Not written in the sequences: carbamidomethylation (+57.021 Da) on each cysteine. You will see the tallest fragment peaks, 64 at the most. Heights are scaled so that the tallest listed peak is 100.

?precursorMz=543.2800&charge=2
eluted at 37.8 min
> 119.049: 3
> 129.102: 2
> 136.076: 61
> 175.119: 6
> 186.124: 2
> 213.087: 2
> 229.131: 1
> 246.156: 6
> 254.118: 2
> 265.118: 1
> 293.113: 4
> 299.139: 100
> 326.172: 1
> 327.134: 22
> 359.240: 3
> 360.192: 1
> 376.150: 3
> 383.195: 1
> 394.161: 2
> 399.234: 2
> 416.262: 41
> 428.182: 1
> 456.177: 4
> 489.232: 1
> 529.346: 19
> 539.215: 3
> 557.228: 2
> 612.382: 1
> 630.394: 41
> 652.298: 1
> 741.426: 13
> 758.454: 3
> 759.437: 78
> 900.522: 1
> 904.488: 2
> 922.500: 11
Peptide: YYQ[+0.9840]TLGLAR
Probability correct: 90%
Mods: deamidation on Q3; Monoisotopic mass: 1084.5553 Da; Intensity explained: 96%; From protein: DnaJ homolog subfamily B member 1 (DNAJB1, P25685); Protein's organism: Homo sapiens; Residues whose order the peaks leave open: none
Peaks accounted for: 136.08 immonium Y; 175.12 y1; 229.13 y2-NH3; 246.16 y2; 265.12 YQ[+0.9840]-CO internal; 293.11 YQ[+0.9840] internal; 299.14 a2; 327.13 b2; 359.24 y3; 376.15 YQ[+0.9840]T-H2O internal; 394.16 YQ[+0.9840]T internal; 399.23 y4-NH3; 416.26 y4; 428.18 a3; 456.18 b3; 529.35 y5; 539.22 b4-H2O; 557.23 b4; 612.38 y6-H2O; 630.39 y6; 652.30 b5-H2O; 741.43 y7-H2O; 759.44 y7; 904.49 y8-H2O; 922.50 y8

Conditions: Derived from Homo sapiens. Acquired with HCD fragmentation.